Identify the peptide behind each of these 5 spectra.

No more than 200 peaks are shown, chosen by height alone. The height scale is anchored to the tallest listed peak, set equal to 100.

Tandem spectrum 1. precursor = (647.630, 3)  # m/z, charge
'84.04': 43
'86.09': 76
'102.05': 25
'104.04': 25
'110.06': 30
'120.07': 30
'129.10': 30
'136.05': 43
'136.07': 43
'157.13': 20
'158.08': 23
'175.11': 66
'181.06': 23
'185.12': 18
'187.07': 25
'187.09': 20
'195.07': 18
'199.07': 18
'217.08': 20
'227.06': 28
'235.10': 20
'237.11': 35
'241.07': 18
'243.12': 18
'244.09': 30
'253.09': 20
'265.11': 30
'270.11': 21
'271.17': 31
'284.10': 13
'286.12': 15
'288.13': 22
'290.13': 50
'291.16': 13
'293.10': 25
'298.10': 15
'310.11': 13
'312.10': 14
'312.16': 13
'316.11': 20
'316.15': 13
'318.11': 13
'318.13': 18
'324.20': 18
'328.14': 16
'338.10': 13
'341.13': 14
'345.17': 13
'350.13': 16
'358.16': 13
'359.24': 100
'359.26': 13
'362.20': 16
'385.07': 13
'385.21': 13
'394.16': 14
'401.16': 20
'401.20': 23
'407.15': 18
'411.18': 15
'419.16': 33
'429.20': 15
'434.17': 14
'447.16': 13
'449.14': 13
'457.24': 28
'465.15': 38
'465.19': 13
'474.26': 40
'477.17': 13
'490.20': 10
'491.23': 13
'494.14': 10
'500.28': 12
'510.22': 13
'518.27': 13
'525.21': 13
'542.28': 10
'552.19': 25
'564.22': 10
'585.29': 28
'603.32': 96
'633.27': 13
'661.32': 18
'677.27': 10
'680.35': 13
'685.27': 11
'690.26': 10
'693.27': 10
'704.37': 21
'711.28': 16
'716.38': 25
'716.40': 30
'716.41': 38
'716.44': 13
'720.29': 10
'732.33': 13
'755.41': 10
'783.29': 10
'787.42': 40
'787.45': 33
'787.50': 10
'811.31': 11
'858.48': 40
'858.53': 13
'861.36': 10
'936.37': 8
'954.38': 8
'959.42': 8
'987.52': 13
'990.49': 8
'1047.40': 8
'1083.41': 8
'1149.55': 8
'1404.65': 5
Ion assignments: 271.17 y2-17, 290.13 a2, 358.16 int. IED, 359.24 y3, 385.21 y7-18^2, 394.16 int. TYE, 401.16 b3-18, 407.15 int. YEN, 457.24 y4-17, 474.26 y4, 585.29 y5-18, 603.32 y5, 693.27 b5-18, 711.28 b5, 716.40 y6, 787.42 y7, 858.48 y8, 936.37 b7-18, 954.38 b7, 987.52 y9, 1083.41 b8
Potential peptides:
  MWTYENEEAAIEDALR [99%]

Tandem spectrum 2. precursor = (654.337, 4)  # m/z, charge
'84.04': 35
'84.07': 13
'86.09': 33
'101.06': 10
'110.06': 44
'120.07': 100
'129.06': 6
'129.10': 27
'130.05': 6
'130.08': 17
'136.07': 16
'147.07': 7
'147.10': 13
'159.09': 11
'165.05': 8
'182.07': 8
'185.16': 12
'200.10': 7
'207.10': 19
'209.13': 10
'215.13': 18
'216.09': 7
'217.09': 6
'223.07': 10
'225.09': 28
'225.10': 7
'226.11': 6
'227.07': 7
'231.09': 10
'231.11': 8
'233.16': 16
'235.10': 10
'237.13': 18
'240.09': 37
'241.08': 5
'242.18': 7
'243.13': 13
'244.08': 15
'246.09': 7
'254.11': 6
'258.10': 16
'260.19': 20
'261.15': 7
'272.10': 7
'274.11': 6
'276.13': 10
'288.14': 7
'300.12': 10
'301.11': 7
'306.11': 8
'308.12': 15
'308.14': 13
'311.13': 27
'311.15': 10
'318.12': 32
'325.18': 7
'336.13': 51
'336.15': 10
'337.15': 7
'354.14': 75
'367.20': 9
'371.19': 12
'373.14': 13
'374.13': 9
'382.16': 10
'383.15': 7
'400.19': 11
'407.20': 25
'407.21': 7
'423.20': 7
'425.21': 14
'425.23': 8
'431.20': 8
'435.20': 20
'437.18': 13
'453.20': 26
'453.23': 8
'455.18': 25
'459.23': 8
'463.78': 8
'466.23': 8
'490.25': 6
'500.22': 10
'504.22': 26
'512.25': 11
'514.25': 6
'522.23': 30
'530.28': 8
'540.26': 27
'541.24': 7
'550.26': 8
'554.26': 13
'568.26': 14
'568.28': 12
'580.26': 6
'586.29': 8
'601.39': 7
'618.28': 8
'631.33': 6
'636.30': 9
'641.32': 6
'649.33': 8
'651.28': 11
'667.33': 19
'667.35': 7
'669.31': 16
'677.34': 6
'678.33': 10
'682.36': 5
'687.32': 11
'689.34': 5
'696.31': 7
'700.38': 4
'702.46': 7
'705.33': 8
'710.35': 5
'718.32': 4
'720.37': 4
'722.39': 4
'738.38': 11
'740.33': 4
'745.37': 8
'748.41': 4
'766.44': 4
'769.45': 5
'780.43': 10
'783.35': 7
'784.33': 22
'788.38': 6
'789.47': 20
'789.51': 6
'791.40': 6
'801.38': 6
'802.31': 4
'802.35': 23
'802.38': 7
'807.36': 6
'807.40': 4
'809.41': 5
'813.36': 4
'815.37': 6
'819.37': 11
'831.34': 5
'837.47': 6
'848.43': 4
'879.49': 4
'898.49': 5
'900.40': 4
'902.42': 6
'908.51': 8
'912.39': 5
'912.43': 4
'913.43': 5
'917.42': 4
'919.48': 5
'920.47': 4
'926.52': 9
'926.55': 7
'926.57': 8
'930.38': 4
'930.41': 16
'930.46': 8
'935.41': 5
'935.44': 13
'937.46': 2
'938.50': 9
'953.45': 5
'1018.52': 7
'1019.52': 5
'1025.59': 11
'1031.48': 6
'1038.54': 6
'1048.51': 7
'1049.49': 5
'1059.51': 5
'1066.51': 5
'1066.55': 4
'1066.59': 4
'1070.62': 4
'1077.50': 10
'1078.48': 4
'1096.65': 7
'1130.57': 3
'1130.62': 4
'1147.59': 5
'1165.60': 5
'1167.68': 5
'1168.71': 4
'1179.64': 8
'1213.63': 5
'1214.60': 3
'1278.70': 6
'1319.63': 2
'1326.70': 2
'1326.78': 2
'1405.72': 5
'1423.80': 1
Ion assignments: 217.09 b2, 260.19 y2, 336.13 b3-18, 354.14 b3, 425.21 a4, 435.20 b4-18, 453.20 b4, 455.18 int. HSTE, 463.78 y8^2, 522.23 b5-18, 601.39 y5, 651.28 b11-18^2, 687.32 b6, 784.33 b7-18, 789.47 y7, 802.35 b7, 898.49 y16-17^2, 908.51 y8-18, 912.39 b8-18, 913.43 b16^2, 926.52 y8, 930.41 b8, 1025.59 y9, 1096.65 y10, 1167.68 y11, 1278.70 y12-17
Potential peptides:
  ESHVSFDQFLEQAAVHSTELVLK [90%]

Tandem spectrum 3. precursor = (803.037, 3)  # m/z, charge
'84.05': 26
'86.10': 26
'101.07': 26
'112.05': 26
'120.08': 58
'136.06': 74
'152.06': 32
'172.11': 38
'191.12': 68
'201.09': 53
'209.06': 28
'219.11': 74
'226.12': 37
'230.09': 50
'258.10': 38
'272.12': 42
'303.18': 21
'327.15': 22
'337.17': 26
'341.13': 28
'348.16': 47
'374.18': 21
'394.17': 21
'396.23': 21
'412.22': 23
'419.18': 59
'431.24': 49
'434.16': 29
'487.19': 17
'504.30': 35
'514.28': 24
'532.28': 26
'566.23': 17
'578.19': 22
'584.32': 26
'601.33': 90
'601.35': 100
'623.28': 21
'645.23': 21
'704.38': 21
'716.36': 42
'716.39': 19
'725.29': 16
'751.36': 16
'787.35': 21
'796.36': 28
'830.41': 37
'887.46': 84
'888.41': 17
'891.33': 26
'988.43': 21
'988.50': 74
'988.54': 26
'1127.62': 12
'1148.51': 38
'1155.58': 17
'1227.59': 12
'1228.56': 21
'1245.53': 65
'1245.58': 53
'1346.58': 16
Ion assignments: 86.10 immonium L/I, 101.07 immonium Q, 120.08 immonium F, 191.12 a2, 201.09 int. AE, 219.11 b2, 272.12 int. AEA, 303.18 y3, 348.16 b3, 419.18 b4, 431.24 y4, 514.28 b5-18, 532.28 b5, 584.32 y6-17, 601.35 y6, 623.28 y12^2, 645.23 int. PC(cam)TGND, 716.36 y7, 787.35 b8-17, 830.41 y8, 988.50 y10, 1148.51 y11, 1228.56 y12-17, 1245.58 y12
Potential peptides:
  FAEAIGTNQETPC(cam)TGNDGLQAGR [99%]

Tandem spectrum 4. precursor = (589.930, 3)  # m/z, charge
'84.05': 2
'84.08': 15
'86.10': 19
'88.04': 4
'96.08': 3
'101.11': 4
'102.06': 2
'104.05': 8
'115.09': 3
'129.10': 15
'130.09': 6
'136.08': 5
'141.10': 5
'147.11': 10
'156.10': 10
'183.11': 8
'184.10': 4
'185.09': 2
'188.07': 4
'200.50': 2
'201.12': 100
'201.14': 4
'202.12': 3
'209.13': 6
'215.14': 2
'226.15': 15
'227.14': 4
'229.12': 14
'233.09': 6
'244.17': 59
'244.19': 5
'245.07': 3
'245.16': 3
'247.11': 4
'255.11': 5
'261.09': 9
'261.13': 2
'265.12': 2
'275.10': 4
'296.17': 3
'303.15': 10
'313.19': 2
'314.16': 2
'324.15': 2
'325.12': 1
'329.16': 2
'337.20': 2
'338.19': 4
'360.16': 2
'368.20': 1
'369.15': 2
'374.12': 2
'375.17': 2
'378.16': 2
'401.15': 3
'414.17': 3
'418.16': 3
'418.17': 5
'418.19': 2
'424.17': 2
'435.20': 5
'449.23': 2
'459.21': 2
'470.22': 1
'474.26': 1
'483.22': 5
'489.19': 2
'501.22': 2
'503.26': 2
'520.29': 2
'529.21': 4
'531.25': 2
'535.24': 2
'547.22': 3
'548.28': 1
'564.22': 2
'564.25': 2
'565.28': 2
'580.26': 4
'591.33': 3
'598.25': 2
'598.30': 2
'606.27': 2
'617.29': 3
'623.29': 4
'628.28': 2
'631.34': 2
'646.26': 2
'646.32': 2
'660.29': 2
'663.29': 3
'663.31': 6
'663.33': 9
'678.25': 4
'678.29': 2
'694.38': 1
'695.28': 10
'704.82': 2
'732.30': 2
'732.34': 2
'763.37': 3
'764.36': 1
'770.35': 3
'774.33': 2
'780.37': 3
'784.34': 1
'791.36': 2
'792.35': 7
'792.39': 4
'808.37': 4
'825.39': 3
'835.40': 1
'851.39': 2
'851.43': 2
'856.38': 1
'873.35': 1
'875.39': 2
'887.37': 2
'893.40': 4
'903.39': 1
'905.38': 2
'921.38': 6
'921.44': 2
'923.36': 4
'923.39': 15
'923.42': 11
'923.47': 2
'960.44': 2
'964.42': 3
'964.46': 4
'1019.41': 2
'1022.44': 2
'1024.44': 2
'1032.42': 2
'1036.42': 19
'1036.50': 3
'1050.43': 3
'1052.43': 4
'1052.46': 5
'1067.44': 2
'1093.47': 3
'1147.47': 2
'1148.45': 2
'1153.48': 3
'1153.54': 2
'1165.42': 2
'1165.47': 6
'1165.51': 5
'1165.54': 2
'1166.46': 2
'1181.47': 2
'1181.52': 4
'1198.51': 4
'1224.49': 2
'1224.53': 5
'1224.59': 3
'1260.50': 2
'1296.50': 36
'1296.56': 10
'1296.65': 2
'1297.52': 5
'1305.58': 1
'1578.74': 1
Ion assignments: 84.05 immonium E-18, 84.08 immonium K-17, 86.10 immonium L/I, 88.04 a1, 101.11 immonium K, 102.06 immonium E, 104.05 immonium M, 130.09 y1-17, 136.08 immonium Y, 147.11 y1, 201.12 a2, 202.12 a2 iso1, 227.14 y2-17, 229.12 b2, 244.17 y2, 360.16 b3, 374.12 int. DEE, 435.20 int. YRD, 470.22 y4-18, 580.26 int. MEYR, 617.29 y5, 704.82 y11^2, 732.30 y6, 770.35 y12^2, 791.36 b6-17, 808.37 b6, 905.38 b7-18, 923.39 b7, 960.44 y8, 1036.50 b8
Potential peptides:
  DIMEYRDLDEEDPK [99%]

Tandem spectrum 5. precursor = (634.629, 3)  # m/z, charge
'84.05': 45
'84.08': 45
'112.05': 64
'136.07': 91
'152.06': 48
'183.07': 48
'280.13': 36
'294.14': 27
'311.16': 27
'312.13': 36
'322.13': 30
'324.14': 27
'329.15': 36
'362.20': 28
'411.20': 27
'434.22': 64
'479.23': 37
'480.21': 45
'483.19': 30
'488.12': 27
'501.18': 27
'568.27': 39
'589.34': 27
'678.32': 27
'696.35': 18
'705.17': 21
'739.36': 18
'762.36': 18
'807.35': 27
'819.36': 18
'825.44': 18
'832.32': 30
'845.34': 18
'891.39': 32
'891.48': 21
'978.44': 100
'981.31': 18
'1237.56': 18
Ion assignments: 183.07 b2-17, 329.15 b3, 434.22 y4, 479.23 b5-18, 480.21 b5-17, 568.27 b6, 678.32 b7-18, 762.36 y7, 807.35 b8-18, 891.39 y8, 978.44 y9
Potential peptides:
  QAEPAAQEVSEEAQSEAK [90%]

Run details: Sample from Bacillus subtilis. The sample: extract: phosphopeptide enrichment. Peptides were generated by digestion with trypsin. MS instrument: TripleTOF 5600.